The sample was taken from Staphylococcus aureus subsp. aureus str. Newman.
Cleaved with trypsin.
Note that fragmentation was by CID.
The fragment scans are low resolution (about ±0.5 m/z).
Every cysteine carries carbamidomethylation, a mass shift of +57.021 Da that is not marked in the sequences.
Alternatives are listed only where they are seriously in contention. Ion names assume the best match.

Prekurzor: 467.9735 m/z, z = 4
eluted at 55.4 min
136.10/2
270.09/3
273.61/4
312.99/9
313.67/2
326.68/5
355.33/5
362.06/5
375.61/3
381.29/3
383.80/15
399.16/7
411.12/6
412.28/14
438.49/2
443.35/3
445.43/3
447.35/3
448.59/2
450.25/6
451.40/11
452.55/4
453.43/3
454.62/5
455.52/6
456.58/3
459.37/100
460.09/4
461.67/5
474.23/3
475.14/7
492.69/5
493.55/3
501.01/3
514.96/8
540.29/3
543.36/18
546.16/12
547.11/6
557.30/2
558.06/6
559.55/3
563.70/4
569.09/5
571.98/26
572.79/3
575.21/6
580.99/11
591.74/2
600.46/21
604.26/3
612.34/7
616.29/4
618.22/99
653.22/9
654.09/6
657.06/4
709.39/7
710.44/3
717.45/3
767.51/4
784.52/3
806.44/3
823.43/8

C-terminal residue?
It is lysine (K).

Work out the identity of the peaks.
y3 +DHK: 399.16
y4 +F: 546.16
y5 +Y: 709.39
y6 +N: 823.43
y8^2 +YV: 543.36
y9^2 +N: 600.46
b4: 557.30
b9^2: 580.99
b6-H2O^2: 383.80
b9-H2O^2: 571.98
y6^2 or b3-NH3: 412.28
b5-NH3 or b10-H2O^2: 653.22
imm Y: 136.10
y4+i: 547.11
y5+i: 710.44

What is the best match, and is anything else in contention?
QYHQLNYVNYFDHK
ID confidence: 0.99

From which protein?
Uncharacterized protein (NWMN_0526, A0A0H3K768), residues 118 to 131.

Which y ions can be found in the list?
y3, y4, y5, y6, y8 and y9.

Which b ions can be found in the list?
b4 and b9.

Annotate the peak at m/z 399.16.
That peak, m/z 399.16, is y3: the last 3 residues (DHK), charge 1+.